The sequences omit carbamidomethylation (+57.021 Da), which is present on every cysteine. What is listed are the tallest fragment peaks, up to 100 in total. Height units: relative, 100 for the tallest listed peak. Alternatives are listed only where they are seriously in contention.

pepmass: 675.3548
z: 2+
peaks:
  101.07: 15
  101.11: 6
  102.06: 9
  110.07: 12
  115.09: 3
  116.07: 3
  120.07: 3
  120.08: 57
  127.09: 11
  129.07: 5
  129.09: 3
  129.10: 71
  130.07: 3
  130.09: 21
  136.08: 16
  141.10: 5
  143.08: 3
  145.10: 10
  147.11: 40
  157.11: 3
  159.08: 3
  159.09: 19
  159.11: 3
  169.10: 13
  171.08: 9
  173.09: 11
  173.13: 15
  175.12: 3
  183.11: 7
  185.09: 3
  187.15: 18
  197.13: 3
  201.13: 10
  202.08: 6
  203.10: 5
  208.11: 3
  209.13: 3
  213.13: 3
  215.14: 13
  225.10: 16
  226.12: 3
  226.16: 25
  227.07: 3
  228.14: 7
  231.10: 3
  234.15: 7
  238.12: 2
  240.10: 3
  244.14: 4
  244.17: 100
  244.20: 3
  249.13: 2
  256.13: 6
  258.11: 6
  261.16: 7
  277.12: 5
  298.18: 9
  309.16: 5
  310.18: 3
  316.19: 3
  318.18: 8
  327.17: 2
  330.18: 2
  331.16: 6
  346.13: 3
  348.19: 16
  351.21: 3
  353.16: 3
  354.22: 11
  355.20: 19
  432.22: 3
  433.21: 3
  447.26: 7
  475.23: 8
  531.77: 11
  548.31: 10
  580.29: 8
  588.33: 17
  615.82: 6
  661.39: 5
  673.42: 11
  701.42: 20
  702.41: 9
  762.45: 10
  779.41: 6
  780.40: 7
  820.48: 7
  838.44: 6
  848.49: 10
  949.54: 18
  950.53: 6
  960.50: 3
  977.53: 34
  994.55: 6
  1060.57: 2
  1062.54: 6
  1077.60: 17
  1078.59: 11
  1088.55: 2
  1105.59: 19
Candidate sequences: unidentified
Precursor neutral mass: 1348.695 Da

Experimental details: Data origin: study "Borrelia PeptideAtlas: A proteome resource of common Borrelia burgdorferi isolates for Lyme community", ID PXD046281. Sample from Borreliella burgdorferi. Sample details: strain: B31; time: stationary phase; method: Q Exactive.